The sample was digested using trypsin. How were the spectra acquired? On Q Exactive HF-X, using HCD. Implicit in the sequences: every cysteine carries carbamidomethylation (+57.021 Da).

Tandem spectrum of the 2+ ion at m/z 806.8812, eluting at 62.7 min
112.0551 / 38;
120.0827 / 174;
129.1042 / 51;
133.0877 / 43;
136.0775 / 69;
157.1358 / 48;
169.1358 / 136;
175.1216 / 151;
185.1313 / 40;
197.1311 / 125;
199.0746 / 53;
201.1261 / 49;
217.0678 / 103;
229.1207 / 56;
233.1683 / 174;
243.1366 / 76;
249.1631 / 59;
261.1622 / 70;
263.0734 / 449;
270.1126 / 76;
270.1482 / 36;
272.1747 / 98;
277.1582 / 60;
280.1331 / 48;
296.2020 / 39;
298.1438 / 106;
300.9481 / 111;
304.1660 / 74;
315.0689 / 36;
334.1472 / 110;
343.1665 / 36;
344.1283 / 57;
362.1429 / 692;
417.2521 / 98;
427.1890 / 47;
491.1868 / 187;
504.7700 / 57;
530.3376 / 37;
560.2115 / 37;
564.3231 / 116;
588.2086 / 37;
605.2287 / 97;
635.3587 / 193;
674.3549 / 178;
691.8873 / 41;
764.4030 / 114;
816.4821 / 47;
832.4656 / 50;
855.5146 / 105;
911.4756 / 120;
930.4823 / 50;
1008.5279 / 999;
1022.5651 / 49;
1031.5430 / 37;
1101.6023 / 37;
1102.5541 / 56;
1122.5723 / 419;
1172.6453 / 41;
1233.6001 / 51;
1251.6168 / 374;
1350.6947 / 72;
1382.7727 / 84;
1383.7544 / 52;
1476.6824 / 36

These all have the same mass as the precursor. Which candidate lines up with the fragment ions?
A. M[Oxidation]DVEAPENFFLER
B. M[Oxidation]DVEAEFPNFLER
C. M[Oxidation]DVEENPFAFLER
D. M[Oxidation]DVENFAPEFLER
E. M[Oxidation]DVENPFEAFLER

M[Oxidation]DVENPFEAFLER, labeled E.

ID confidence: confident, 99%
Annotated peaks: {"175.1216": "y1", "304.1660": "y2", "417.2521": "y3", "564.3231": "y4", "635.3587": "y5", "764.4030": "y6", "911.4756": "y7", "1008.5279": "y8", "504.7700": "y8++", "1122.5723": "y9", "1251.6168": "y10", "1350.6947": "y11", "263.0734": "b2", "362.1429": "b3", "491.1868": "b4", "605.2287": "b5", "1233.6001": "y10-H2O", "199.0746": "b2-CH4SO", "298.1438": "b3-CH4SO", "344.1283": "b3-H2O", "427.1890": "b4-CH4SO", "588.2086": "b5-NH3", "334.1472": "a3", "201.1261": "internal VE-CO", "229.1207": "internal VE", "233.1683": "internal FL-CO", "243.1366": "internal LE", "261.1622": "internal FL", "343.1665": "internal VEN", "120.0827": "Imm-F"}